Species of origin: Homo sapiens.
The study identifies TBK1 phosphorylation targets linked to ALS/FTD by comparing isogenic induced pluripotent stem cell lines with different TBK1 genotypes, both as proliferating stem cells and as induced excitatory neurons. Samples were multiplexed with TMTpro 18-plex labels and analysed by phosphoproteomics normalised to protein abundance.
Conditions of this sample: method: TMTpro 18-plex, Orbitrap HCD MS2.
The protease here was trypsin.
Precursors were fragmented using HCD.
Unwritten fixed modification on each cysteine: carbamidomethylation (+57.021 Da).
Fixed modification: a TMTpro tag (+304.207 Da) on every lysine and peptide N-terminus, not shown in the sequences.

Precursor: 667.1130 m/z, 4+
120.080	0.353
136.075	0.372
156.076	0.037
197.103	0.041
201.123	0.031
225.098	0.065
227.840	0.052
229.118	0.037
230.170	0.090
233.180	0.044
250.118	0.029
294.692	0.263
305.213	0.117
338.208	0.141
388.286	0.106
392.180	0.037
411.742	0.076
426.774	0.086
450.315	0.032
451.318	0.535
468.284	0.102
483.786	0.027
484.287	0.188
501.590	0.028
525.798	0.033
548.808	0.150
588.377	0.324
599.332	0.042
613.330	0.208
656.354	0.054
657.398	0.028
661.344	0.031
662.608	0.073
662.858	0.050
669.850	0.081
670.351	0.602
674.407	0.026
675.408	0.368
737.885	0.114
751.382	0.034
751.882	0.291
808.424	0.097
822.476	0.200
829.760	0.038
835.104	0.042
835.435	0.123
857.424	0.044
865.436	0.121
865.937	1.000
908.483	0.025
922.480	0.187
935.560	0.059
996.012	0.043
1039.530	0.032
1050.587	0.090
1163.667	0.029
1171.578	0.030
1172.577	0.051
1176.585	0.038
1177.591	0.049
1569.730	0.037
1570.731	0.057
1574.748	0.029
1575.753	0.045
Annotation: 451.318 (y1), 588.377 (y2), 294.692 (y2^2), 675.408 (y3), 338.208 (y3^2), 822.476 (y4), 411.742 (y4^2), 935.560 (y5), 468.284 (y5^2), 1050.587 (y6), 525.798 (y6^2), 1163.667 (y7), 426.774 (b2^2), 484.287 (b3^2), 548.808 (b4^2), 613.330 (b5^2), 670.351 (b6^2), 751.882 (b7^2), 808.424 (b8^2), 865.937 (b9^2), 922.480 (b10^2), 996.012 (b11^2), 1039.530 (b12^2), 657.398 (y3-18), 661.344 (b6-18^2), 857.424 (b9-17^2), 662.608 (prec-18^4), 662.858 (prec-17^4), 197.103 (int SH-28), 201.123 (int LD-28), 225.098 (int SH), 229.118 (int LD), 392.180 (int YLD), 120.080 (imm. F), 136.075 (imm. Y), 305.213 (tag ion)
Assignment: KDDEENYLDLFSHK
Assignment confidence: near certain, 99%
Modifications: only the fixed ones
Calculated mass: 2664.4217 Da
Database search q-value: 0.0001
Observed mass: 2664.423 Da